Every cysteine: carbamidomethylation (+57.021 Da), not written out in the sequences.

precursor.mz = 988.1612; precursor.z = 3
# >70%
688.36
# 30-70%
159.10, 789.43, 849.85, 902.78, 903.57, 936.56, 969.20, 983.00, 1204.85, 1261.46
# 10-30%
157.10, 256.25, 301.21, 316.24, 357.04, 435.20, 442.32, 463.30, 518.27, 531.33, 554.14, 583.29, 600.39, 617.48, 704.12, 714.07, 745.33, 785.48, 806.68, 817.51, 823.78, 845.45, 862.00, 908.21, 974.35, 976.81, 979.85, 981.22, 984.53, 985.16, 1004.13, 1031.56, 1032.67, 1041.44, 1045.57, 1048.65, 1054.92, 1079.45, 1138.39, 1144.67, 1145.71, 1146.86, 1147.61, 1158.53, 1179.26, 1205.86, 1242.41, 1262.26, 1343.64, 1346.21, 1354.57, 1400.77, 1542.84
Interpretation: [Carbamyl]-LVWLDNAATTHKPQSVIDATSEFYGR
Posterior probability: 35%
Assignments: 1045.57 -> y9 | 1158.53 -> y10 | 785.48 -> y14^2 | 849.85 -> y15^2 | 1054.92 -> y19^2 | 1204.85 -> y22^2 | 1261.46 -> y23^2 | 1354.57 -> y24^2 | 936.56 -> y25^3 | 157.10 -> b1 | 256.25 -> b2 | 442.32 -> b3 | 902.78 -> b16^2 | 1146.86 -> b21^2 or y21^2 | 159.10 -> Imm-W

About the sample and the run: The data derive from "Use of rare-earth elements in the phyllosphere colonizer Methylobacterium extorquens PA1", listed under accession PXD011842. Material from Methylorubrum extorquens PA1 was analysed. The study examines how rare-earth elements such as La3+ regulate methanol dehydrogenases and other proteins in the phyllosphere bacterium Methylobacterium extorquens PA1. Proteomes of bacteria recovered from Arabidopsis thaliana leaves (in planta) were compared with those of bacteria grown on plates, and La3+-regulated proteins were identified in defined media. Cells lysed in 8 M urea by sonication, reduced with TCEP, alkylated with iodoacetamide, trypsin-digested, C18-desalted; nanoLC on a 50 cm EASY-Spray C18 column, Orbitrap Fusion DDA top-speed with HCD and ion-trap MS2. Conditions of this sample: strain: PA1; material: bacterial cells. The enzyme used for digestion was trypsin. Recorded with HCD fragmentation (instrument: Orbitrap Fusion). Low-resolution MS/MS; allow 0.5 m/z on fragment masses.